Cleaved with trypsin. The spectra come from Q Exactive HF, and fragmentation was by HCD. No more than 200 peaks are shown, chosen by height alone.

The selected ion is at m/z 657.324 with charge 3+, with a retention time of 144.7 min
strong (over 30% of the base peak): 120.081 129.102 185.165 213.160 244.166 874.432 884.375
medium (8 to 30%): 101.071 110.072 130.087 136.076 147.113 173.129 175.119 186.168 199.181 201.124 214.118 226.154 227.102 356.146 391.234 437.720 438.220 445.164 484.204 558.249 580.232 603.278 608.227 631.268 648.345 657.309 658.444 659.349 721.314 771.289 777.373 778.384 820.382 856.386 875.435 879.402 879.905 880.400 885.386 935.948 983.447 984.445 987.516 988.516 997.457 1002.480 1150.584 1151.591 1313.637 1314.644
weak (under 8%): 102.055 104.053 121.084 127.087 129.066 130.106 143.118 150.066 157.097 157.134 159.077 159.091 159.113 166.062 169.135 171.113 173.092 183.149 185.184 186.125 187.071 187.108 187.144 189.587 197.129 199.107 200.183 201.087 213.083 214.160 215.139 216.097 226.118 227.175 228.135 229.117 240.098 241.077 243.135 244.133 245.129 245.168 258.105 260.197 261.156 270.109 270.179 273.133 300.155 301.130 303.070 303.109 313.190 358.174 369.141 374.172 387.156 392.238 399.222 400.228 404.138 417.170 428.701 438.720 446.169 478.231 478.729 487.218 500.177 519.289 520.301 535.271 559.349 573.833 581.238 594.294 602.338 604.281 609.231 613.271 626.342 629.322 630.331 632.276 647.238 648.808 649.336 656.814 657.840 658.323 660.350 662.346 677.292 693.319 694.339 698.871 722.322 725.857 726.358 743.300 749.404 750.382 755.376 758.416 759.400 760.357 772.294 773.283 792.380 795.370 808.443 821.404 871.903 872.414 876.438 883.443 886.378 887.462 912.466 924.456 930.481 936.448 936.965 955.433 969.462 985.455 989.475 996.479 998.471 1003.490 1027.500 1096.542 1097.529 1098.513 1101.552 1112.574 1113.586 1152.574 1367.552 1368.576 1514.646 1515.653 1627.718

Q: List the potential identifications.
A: VLGFCHYYLPEEQFPK (very high)

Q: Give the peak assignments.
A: a2 (185.165); y7 (874.432); y2 (244.166); y1-H2O (129.102); immonium F (120.081); b2 (213.160); y7++ (437.720); y7 isotope (875.435); immonium H (110.072); y9 (1150.584); y1 (147.113); immonium Y (136.076); y14++ (879.402); y14++ isotope (879.905); y8 (987.516); y3 (391.234); y6 (777.373); y10 (1313.637); GFCH internal (445.164); b8 (983.447); PEEQ internal (484.204); y5 (648.345); y15++ (935.948); y1-NH3 (130.087); b7 (820.382); y9 isotope (1151.591); b8 isotope (984.445); y14++ 2nd isotope (880.400); a2 isotope (186.168); PE internal (227.102); y8 isotope (988.516); immonium Q (101.071); y2-H2O (226.154); y10 isotope (1314.644); y7++ isotope (438.220); PEE internal (356.146); CH internal (241.077); y11++ isotope (726.358); y2 isotope (245.168); immonium E (102.055); y4 (519.289); LG internal (171.113); CHY internal (404.138); y15++ isotope (936.448); y11++ (725.857); b9 (1096.542); y7 2nd isotope (876.438); LG-CO internal (143.118); PE-CO internal (199.107); y7++ 2nd isotope (438.720); HY internal (301.130); immonium F isotope (121.084); b8 2nd isotope (985.455); y3 isotope (392.238); y1-H2O isotope (130.106); y10-NH3++ (648.808); FP internal (245.129); GFCH internal isotope (446.169); HY-CO internal (273.133); y6-NH3 (760.357); b3 (270.179)

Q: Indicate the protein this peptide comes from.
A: Sodium/potassium-transporting ATPase subunit alpha-3 (ATP1A3, P13637), residues 542 to 557.

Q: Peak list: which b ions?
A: b2, b3, b7, b8 and b9.

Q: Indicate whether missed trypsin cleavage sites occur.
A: It has none.

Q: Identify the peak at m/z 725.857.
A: The ion observed at m/z 725.857 is y11++. It represents the last 11 residues (HYYLPEEQFPK), charge 2+.